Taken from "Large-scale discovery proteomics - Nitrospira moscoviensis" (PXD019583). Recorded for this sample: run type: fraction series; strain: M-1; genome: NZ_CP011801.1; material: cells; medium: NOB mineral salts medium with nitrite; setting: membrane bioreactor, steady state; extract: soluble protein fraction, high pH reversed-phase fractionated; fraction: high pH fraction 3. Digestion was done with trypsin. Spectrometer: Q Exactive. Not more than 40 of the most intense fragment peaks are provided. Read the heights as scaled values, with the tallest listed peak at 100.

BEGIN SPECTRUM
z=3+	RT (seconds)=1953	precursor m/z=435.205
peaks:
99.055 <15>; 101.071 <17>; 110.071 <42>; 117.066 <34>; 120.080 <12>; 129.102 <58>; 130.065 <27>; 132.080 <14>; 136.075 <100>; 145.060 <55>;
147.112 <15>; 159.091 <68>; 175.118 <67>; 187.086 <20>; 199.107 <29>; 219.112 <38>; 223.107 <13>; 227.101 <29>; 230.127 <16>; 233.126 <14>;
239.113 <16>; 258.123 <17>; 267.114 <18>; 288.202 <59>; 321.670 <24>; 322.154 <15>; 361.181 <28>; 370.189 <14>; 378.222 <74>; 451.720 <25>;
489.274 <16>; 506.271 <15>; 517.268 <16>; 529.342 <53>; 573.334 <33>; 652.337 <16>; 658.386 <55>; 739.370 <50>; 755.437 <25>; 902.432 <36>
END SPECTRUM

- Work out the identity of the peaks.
  175.118 y1 +R
361.181 y3 +GE
489.274 y4 +K
652.337 y5 +Y
739.370 y6 +S
370.189 y6++
902.432 y7 +Y
451.720 y7++
145.060 b2 +SG
117.066 a2
136.075 imm Y
159.091 imm W

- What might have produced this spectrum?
  SGAWYSYKGER (prob. 99%)